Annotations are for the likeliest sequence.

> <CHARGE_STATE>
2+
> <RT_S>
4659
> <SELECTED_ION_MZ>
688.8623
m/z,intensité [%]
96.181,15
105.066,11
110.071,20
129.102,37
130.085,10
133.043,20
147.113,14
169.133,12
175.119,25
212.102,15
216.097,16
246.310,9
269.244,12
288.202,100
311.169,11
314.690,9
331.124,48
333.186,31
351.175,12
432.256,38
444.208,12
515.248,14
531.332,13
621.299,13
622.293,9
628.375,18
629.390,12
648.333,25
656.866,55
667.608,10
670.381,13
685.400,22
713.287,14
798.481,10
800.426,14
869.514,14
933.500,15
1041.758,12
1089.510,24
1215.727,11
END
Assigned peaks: y1 (175.119) | y2 (288.202) | y5 (621.299) | b2 (216.097) | b3 (331.124) | b4 (444.208) | b5 (515.248) | y7-CH4SO (798.481) | y8-CH4SO (869.514) | parent-CH4SO^2 (656.866)
Candidates, best first:
* SQDLAKIM[Oxidation]ADIR [0.99]
Modified residues: oxidation on M8 | Chemical formula: C57H101N17O20S | Theoretical neutral mass: 1375.7130 Da | Backbone bonds with an ion: 7 of 11 | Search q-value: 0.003 | Protein: Keratin, type I cytoskeletal 18 (KRT18, P05783) | Protein positions: 242-253 | Taxon: Homo sapiens | Order not fixed by the main ion series: S1-Q2, K6-I7, M8-D10

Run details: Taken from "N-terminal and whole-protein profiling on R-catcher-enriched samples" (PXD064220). The sample was prepared from Homo sapiens. Conditions of this sample: material: cell line lysate, R-catcher-enriched proteins; treatment: R-catcher pull-down (N-terminal arginylation binder); extract: whole-protein tryptic digest, high-pH RPLC fractionated; fraction: high-pH fraction 07. The protease here was trypsin. These are HCD spectra acquired on Q Exactive.